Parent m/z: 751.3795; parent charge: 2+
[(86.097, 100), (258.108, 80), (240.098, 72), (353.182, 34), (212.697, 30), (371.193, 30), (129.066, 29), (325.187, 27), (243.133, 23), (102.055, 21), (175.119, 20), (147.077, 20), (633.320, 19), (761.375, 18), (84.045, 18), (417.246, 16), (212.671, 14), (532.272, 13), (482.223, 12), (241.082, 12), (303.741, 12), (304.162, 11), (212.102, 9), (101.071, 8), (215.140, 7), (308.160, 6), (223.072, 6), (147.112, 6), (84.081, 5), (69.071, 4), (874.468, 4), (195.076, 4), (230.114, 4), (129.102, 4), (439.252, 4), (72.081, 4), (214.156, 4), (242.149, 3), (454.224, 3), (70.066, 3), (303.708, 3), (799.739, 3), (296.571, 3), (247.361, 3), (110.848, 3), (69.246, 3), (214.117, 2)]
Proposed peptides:
- EQIEQIQTDIER | near certain
Mods: none
Chemical formula: C62H104N18O25
Explained intensity: 71%
Cleavages seen: 9 of 11
Protein match: Aspartokinase (FTRO_0021060, A0A3F3HD24)
Organism: Fructobacillus tropaeoli
Residues the ladder does not order: E1-Q2, E4-Q5
Assignments:
mz,ion
86.10,imm(L/I)
258.11,b2
240.10,b2-H2O
353.18,b3-H2O
371.19,b3
243.13,IE internal
102.06,a1
175.12,y1
633.32,y5
761.38,y6
84.05,imm(E-H2O)
417.25,y3
532.27,y4
482.22,b4-H2O
241.08,b2-NH3
304.16,y2
101.07,imm(Q)
215.14,IE-CO internal
874.47,y7
230.11,a2
214.16,QI-CO internal
242.15,QI internal

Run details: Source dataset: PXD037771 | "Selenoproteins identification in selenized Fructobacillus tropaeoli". The sample comes from Fructobacillus tropaeoli. Protease: trypsin. Setup: Q Exactive HF, HCD.